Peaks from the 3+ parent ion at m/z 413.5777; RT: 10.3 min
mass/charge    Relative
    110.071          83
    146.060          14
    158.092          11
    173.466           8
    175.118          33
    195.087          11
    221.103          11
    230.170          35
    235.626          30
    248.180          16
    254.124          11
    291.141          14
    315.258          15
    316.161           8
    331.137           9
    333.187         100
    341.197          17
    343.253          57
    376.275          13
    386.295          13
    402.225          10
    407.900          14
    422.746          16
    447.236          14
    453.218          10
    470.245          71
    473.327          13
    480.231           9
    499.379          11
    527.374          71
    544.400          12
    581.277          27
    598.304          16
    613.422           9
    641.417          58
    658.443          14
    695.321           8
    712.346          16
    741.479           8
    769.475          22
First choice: (tmt)-IALNQHGTR
ID confidence: 0.99
Chemical formula: C50[13C]4H92N17[15N]O15 | Intensity explained: 80% | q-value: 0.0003 | Measured neutral mass: 1237.711 Da
Labelled peaks: 333.19 y_3, 110.07 imm. H, 527.37 b_3, 470.25 y_4, 641.42 b_4, 343.25 b_1, 230.17 whole tag, 175.12 y_1, 235.63 y_4++, 581.28 y_5-NH3, 769.48 b_5, 712.35 y_6, 598.30 y_5, 315.26 a_1, 407.90 parent-NH3+++, 291.14 y_5-NH3++, 386.30 a_2, 158.09 y_1-NH3, 195.09 internal HG, 499.38 a_3, 453.22 y_4-NH3, 613.42 a_4, 316.16 y_3-NH3, 695.32 y_6-NH3, 741.48 a_5

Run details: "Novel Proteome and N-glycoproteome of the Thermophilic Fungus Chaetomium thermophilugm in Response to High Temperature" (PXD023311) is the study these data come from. The specimen is from Thermochaetoides thermophila. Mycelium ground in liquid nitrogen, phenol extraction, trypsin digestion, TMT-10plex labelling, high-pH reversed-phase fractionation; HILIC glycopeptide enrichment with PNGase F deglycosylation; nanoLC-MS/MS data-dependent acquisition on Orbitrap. The sample: strain: CGMCC 3.17990; material: mycelium; medium: CCM medium; time: 3 days growth; temperature: 30, 50 and 55 °C mixed in one TMT set; fraction: 7. Proteins were subjected to digestion with trypsin. Spectra were acquired by HCD fragmentation; the instrument was Q Exactive Plus.